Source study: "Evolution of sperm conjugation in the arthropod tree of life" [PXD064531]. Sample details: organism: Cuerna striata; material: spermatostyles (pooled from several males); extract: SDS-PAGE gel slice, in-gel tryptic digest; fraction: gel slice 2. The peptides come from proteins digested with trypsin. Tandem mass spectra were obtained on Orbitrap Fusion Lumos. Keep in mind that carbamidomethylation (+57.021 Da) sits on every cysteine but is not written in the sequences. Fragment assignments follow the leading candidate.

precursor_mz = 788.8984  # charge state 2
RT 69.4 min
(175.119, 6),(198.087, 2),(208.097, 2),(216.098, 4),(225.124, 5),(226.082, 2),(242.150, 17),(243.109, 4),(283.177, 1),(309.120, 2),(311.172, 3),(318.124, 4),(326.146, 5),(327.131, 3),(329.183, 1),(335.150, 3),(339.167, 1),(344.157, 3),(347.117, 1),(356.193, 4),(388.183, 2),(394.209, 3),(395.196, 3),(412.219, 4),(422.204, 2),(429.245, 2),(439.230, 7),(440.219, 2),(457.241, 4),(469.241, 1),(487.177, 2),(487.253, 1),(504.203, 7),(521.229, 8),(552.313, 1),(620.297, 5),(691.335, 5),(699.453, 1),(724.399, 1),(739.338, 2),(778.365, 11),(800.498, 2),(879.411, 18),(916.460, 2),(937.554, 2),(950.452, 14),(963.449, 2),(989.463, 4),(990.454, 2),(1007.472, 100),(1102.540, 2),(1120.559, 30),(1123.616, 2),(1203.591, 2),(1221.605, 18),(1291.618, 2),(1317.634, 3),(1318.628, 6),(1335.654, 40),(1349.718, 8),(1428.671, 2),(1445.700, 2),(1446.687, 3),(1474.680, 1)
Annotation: [(175.119, "y1"), (198.087, "internal NT-H2O"), (216.098, "internal NT"), (225.124, "b2-NH3"), (242.150, "b2"), (243.109, "internal QN"), (311.172, "internal NTI-H2O"), (318.124, "y2-NH3"), (326.146, "internal QNT-H2O"), (329.183, "internal NTI"), (335.150, "y2"), (339.167, "b3-NH3"), (344.157, "internal QNT"), (347.117, "internal WC"), (356.193, "b3"), (429.245, "a4"), (439.230, "b4-H2O"), (457.241, "b4"), (504.203, "y3-NH3"), (521.229, "y3"), (552.313, "b5-H2O"), (620.297, "y4"), (691.335, "y5"), (778.365, "y6"), (879.411, "y7"), (950.452, "y8"), (989.463, "y9-H2O"), (990.454, "y9-NH3"), (1007.472, "y9"), (1102.540, "y10-H2O"), (1120.559, "y10"), (1203.591, "y11-H2O"), (1221.605, "y11"), (1317.634, "y12-H2O"), (1318.628, "y12-NH3"), (1335.654, "y12"), (1445.700, "y13-H2O"), (1446.687, "y13-NH3")]
Candidate: IQNTIGATSAVWCR - 99%
Chemical formula: C67H109N21O21S
Theoretical neutral mass: 1575.7828 Da
Precursor error: -0.3 ppm
Bond coverage: 12 of 13
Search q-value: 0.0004
From protein: Cytosol aminopeptidase (g.23098, A0A1B6G7K8)
Residues: 383-396
Residues the ladder does not order: I1-Q2